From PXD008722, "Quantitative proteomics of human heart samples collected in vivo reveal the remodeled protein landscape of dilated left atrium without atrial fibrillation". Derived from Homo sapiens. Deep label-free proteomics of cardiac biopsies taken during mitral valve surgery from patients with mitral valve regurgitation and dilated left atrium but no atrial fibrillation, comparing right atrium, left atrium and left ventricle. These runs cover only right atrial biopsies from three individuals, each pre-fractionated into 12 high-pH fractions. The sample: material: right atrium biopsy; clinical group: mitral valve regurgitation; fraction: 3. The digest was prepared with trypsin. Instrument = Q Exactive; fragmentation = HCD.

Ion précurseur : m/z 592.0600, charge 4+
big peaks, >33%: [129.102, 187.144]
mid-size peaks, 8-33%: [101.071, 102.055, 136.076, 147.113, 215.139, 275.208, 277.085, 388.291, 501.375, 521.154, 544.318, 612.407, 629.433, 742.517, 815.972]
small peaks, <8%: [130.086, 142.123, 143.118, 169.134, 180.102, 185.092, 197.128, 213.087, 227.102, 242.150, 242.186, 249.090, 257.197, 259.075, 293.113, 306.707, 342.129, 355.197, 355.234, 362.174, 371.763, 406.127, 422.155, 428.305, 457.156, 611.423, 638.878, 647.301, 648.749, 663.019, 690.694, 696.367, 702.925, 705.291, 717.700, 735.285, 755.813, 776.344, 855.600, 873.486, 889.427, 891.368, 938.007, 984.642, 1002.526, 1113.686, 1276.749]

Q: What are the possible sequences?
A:
- TLM[Oxidation]EEDPEKYEELLQLIKK (secure)

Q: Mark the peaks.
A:
mz,ion
101.07,imm. Q
102.06,imm. E
129.10,y1-H2O
130.09,y1-NH3
136.08,imm. Y
147.11,y1
185.09,DP-CO internal
187.14,a2
197.13,b2-H2O
213.09,DP internal
215.14,b2
227.10,PE internal
242.15,LQ internal
242.19,IK internal
249.09,M[Oxidation]E-CO internal
257.20,y2-H2O
259.08,M[Oxidation]E-H2O internal
275.21,y2
277.09,M[Oxidation]E internal
293.11,YE internal
306.71,y5-NH3 2+
342.13,EDP internal
355.20,PEK internal
355.23,LLQ internal
362.17,b3
371.76,y6 2+
388.29,y3
406.13,M[Oxidation]EE internal
422.16,YEE internal
428.31,y7 2+
501.38,y4
521.15,M[Oxidation]EED internal
544.32,y13 3+
612.41,y5-NH3
629.43,y5
638.88,y10 2+
647.30,PEKYE internal
702.93,y11 2+
717.70,y17 3+
735.29,b6
742.52,y6
755.81,b12 2+
776.34,PEKYEE internal
815.97,y13 2+
855.60,y7
873.49,y14 2+
938.01,y15 2+
984.64,y8
1002.53,y16 2+
1113.69,y9
1276.75,y10

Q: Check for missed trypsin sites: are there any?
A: Cleavage did not occur after K9 and K18; the total is 2.

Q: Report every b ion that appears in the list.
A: b2, b3, b6 and b12.

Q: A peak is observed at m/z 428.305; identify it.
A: m/z: 428.305 | Ion: y7 2+ | Description: the last 7 residues (LLQLIKK), charge 2+